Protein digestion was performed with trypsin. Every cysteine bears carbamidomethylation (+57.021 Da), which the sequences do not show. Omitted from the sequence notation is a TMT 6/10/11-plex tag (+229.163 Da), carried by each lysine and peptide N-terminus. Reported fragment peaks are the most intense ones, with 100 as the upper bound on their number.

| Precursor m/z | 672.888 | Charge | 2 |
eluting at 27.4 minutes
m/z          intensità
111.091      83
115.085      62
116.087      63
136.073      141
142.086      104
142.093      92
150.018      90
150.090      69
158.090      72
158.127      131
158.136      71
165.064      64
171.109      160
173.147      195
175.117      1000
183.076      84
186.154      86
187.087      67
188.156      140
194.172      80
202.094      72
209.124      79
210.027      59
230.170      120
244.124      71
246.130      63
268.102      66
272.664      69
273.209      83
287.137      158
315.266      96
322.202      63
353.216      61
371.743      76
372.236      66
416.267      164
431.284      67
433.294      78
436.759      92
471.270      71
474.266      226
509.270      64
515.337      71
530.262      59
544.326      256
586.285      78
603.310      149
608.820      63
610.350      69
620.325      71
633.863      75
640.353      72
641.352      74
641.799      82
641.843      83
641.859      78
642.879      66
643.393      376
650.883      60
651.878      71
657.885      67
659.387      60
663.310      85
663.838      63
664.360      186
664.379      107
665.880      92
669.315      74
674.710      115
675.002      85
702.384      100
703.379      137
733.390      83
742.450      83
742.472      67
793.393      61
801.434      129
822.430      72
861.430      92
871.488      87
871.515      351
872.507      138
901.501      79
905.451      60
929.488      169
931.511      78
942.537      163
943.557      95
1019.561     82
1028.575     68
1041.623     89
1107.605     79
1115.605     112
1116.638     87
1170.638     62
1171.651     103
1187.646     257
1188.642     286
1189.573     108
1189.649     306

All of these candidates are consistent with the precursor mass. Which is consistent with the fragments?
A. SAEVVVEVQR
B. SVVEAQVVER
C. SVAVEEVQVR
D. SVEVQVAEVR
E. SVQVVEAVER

The answer is E, SVQVVEAVER. Totals of matched b and y ions: 3 for A, 8 for B, 5 for C, 8 for D and 15 for E.

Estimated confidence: 0.99
Matched peaks: 175.117 y1; 643.393 b4; 871.515 b6; 544.326 b3; 474.266 y4; 929.488 y8; 416.267 b2; 942.537 b7; 287.137 y2-NH3; 603.310 y5; 801.434 y7; 230.170 tag ion; 664.379 prec-NH3++; 702.384 y6; 1041.623 b8; 586.285 y5-NH3; 158.090 y1-NH3; 1028.575 y9; 742.472 b5; 1170.638 b9